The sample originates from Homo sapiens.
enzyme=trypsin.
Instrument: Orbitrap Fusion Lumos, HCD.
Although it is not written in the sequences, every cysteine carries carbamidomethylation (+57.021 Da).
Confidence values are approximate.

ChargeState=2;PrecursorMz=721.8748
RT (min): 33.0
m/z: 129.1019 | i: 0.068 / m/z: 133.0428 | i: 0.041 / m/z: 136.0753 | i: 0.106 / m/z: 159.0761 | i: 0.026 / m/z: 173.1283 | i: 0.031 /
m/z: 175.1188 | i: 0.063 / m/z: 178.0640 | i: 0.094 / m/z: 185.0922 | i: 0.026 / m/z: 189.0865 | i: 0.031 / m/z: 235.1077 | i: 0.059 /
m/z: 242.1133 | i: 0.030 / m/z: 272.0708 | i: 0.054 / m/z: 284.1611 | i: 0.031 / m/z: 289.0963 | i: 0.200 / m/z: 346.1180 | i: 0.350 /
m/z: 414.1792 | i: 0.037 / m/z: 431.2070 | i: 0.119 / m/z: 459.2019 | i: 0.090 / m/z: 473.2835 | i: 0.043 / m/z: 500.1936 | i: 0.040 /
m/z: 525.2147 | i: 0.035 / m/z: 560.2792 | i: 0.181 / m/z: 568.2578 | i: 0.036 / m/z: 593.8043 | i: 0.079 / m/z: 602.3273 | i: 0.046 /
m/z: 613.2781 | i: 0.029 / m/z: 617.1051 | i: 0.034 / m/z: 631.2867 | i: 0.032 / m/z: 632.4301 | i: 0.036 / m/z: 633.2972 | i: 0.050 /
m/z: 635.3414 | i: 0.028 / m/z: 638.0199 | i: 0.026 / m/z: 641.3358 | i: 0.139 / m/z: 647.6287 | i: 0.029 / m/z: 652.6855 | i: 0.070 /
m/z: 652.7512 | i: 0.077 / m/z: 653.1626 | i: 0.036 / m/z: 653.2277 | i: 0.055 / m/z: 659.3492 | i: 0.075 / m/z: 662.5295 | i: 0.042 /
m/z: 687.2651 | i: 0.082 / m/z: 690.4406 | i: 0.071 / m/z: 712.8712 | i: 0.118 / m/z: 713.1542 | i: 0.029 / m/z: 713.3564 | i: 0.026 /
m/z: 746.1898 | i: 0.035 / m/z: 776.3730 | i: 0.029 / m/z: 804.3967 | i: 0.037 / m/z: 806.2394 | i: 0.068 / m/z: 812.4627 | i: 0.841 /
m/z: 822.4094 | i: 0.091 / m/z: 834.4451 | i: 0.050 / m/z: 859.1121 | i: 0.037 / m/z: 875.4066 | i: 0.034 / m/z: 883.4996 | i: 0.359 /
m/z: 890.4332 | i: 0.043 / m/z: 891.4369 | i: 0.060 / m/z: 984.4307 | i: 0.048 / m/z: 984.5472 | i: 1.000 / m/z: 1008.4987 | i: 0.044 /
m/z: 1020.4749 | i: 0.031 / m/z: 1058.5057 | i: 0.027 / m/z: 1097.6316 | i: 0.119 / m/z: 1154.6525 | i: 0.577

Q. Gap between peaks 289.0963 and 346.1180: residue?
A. The interval measures 57.0217 and matches glycine (G), residue mass 57.0215.

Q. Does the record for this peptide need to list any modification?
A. Negative.

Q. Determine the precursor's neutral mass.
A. Applying (m/z − 1.00728) × 2 yields 1441.735 Da.

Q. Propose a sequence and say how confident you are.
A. CQGITAPIEAQVR
Assignment confidence: 0.99

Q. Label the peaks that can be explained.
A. 133.0428 a1, 175.1188 y1, 272.0708 b2-NH3, 289.0963 b2, 346.1180 b3, 431.2070 a4, 459.2019 b4, 473.2835 y4, 602.3273 y5, 613.2781 b6-H2O, 631.2867 b6, 712.8712 parent-H2O^2, 713.3564 parent-NH3^2, 812.4627 y7, 883.4996 y8, 984.5472 y9, 1097.6316 y10, 1154.6525 y11

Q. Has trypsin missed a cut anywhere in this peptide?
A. Count: 0.

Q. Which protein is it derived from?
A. RNA-binding protein 5 (RBM5, P52756), residues 766 to 778.

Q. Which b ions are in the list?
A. b2, b3, b4 and b6.